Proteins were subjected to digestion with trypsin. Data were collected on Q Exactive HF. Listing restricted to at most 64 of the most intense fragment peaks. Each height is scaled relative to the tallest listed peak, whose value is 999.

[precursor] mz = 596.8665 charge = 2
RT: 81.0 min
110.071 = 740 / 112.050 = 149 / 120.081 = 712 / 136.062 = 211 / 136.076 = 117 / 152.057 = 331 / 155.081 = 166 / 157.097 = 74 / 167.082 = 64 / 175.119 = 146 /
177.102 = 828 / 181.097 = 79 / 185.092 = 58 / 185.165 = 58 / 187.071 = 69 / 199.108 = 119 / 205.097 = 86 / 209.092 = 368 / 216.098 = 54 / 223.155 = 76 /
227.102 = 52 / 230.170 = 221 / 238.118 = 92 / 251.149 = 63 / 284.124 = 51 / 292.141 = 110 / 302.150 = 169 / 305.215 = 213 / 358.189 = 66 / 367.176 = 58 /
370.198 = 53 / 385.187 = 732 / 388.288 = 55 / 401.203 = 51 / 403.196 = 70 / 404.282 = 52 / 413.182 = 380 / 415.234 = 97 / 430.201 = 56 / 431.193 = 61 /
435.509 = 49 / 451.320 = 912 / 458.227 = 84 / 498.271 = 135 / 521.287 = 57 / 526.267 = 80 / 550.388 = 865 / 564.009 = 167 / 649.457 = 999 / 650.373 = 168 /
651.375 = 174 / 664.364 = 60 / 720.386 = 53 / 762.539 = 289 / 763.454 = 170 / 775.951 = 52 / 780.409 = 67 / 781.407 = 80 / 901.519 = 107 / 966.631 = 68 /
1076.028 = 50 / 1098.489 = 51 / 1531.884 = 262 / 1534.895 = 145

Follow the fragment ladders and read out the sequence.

Precursor: m/z 596.8665; charge: 2+; neutral mass: 1191.718 Da.

In the y series, reading runs from the C-terminus and begins at water plus a proton (19.018):
y1 451.320: +432.302 = K(+304.21)
y2 550.388: +99.068 = V
y3 649.457: +99.069 = V
y4 762.539: +113.082 = L/I
y6 966.631: +204.092 = tentatively F + G, order unknown
From: last y ion; to: whole peptide (MH+); difference: 226.09 = tentatively E + P, order unknown

With a proton (1.007) as the starting point, the b ladder from the N-terminus reads:
b2 227.102: +226.095 = tentatively E + P, order unknown
b3 284.124: +57.022 = G
b4 431.193: +147.069 = F

The steps fix (226.095 Da)GFLVVK(+304.21), where a mass stands for residues that they leave open. I and L are not distinguished.

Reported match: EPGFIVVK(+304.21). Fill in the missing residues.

EP accounts for the 226.095 gap (calc. 226.095).
Peptide mass: 1191.719 Da (calculated).

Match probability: 0.99
Fragment assignments: 120.08 is imm. F, 155.08 is internal PG, 177.10 is internal GF-CO, 199.11 is a2, 205.10 is internal GF, 209.09 is b2-H2O, 227.10 is b2, 284.12 is b3, 302.15 is internal PGF, 305.22 is tag ion, 403.20 is a4, 413.18 is b4-H2O, 415.23 is internal PGFI, 431.19 is b4, 451.32 is y1, 526.27 is b5-H2O, 550.39 is y2, 649.46 is y3, 762.54 is y4, 966.63 is y6